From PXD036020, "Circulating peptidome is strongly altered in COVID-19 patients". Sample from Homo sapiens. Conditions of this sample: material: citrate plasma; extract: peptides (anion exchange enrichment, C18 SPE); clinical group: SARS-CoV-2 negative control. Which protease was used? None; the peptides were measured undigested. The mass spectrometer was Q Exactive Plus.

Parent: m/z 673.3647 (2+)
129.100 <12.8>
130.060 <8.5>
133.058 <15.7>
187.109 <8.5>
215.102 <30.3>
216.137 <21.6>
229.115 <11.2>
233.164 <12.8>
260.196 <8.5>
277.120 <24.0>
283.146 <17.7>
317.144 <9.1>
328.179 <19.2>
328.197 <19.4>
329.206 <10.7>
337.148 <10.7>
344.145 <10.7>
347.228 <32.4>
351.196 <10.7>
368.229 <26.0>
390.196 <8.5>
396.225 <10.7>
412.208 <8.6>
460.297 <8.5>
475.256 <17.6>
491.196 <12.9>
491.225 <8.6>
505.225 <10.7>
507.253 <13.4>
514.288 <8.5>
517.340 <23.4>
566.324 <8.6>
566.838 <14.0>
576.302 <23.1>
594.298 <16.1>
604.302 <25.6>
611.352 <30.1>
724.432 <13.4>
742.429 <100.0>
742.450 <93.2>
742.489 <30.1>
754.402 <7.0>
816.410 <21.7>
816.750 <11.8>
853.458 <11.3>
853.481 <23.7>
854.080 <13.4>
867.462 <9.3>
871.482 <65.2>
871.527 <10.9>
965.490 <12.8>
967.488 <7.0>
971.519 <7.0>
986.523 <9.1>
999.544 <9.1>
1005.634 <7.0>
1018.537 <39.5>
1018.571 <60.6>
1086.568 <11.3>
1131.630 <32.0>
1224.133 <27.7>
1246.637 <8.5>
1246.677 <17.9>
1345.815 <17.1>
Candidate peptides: {"VDIFEPQGISKL": "90%"}
Mods: none | Error: -10.4 ppm | Cleavages seen: 8 of 11 | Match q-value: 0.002 | Species: Homo sapiens | Residues the ladder does not order: P6-Q7, G8-I9, K11-L12
Fragment matches:
187.11 a2
215.10 b2
260.20 y2
347.23 y3
396.23 int PQGI
475.26 b4
517.34 y5
566.32 y10^2
576.30 a5
604.30 b5
611.35 int PQGISK
724.43 y7-H2O
742.45 y7
853.48 y8-H2O
871.48 y8
1018.57 y9
1086.57 b10
1131.63 y10
1246.68 y11